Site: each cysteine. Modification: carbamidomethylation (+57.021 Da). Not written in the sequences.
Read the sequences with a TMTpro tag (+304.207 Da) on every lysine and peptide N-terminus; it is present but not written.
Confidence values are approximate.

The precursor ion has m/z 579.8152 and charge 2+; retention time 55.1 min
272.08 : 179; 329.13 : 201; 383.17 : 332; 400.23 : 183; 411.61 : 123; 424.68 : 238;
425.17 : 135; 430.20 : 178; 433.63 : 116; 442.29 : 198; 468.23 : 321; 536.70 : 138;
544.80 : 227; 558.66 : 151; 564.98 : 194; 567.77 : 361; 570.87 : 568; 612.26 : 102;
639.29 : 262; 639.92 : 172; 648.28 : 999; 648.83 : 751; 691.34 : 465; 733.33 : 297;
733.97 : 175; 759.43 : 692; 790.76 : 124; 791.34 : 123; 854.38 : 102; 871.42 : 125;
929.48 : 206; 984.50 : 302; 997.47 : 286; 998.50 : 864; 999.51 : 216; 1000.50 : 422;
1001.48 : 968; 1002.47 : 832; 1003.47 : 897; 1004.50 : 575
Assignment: YGSFPGAR (almost certain, 98%)
Modifications: only the fixed ones
Precursor error: +0.4 ppm
Share of listed intensity explained: 19%
Bond coverage: 4 of 7
Source protein: Delta-aminolevulinic acid dehydratase (KY5_4543, A0A291QCY3)
Location: 4-11
Protein's organism: Streptomyces formicae
Ion assignments:
759.43 b4
570.87 parent-18(2+)
691.34 y7
468.23 b1
984.50 b7
400.23 y4
612.26 b3

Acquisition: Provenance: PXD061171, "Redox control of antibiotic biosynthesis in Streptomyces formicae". Sampled organism(s): Streptomyces formicae. Recorded for this sample: material: whole-cell biomass; medium: SFM agar; time: 5 days growth. Digestion: trypsin. Instrument: Orbitrap Eclipse; fragmentation: CID. MS2 resolution: low (0.5 m/z tolerance).